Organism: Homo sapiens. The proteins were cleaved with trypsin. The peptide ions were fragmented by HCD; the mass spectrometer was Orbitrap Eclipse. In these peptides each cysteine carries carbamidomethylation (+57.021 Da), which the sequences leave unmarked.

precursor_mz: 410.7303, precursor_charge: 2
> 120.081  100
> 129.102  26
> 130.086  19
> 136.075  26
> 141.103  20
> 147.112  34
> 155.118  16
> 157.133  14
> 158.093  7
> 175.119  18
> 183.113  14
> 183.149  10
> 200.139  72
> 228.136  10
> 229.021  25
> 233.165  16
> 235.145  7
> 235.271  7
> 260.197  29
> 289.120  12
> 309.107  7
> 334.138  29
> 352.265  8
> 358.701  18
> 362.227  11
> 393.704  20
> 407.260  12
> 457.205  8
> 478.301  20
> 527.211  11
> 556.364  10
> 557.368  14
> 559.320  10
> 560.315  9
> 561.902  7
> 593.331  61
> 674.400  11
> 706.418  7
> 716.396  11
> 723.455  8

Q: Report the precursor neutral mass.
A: 819.446 Da, from (m/z − 1.00728) × 2.

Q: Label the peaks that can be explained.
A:
| m/z | ion |
|---|---|
| 147.112 | y1 |
| 260.197 | y2 |
| 407.260 | y3 |
| 478.301 | y4 |
| 593.331 | y5 |
| 706.418 | y6 |
| 228.136 | b2 |
| 129.102 | y1-H2O |
| 130.086 | y1-NH3 |
| 200.139 | a2 |
| 334.138 | internal DAF |
| 120.081 | F immonium |

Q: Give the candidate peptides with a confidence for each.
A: NIDAFIK (confidence 0.95)

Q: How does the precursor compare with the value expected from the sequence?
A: Taking 410.7318 as the calculated m/z, the error equals -3.7 ppm.